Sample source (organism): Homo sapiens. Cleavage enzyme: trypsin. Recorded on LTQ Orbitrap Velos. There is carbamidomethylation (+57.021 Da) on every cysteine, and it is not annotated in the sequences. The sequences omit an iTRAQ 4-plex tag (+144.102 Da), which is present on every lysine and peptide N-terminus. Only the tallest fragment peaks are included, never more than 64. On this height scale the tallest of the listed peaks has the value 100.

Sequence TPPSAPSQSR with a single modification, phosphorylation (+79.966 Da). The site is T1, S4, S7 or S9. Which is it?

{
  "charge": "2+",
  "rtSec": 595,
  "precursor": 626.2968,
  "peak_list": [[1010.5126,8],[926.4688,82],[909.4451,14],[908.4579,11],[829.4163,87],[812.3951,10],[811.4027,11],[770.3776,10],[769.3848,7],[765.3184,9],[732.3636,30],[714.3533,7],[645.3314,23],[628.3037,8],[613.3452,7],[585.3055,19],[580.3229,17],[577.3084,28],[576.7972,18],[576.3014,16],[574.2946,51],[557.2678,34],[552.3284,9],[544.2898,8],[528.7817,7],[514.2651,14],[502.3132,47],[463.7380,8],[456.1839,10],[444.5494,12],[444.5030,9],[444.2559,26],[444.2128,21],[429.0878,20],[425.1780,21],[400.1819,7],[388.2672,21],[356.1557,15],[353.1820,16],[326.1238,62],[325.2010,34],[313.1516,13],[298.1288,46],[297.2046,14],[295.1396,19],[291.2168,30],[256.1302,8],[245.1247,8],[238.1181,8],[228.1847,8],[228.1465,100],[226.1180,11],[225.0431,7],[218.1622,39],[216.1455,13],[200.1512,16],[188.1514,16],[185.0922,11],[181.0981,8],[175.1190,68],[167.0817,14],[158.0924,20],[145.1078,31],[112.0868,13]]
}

The site is T1, that is, T[+79.9663]PPSAPSQSR. b1 at 326.1238, y8 at 829.4163 and y9 at 926.4688 can be matched with the modification on T1, but not with it on S4. Localization to T1 is in line with b1 at 326.1238, y8 at 829.4163 and y9 at 926.4688; localization to S7 is not. On the basis of b1 at 326.1238, y8 at 829.4163 and y9 at 926.4688, the site that fits is T1, not S9.

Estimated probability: 0.99
Matched peaks: 175.1190 y1; 574.2946 y5; 645.3314 y6; 732.3636 y7; 829.4163 y8; 926.4688 y9; 463.7380 y9++; 326.1238 b1; 158.0924 y1-NH3; 245.1247 y2-NH3; 557.2678 y5-NH3; 628.3037 y6-NH3; 714.3533 y7-H2O; 811.4027 y8-H2O; 812.3951 y8-NH3; 908.4579 y9-H2O; 909.4451 y9-NH3; 325.2010 b2-H3PO4; 580.3229 b5-H3PO4; 298.1288 a1; 577.3084 parent-H3PO4++; 167.0817 internal PS-H2O; 185.0922 internal PS; 238.1181 internal PSA-H2O; 256.1302 internal PSA; 295.1396 internal PSQ-H2O; 313.1516 internal PSQ; 353.1820 internal PPSA; 400.1819 internal PSQS; 112.0868 immonium R-NH3; 145.1078 tag ion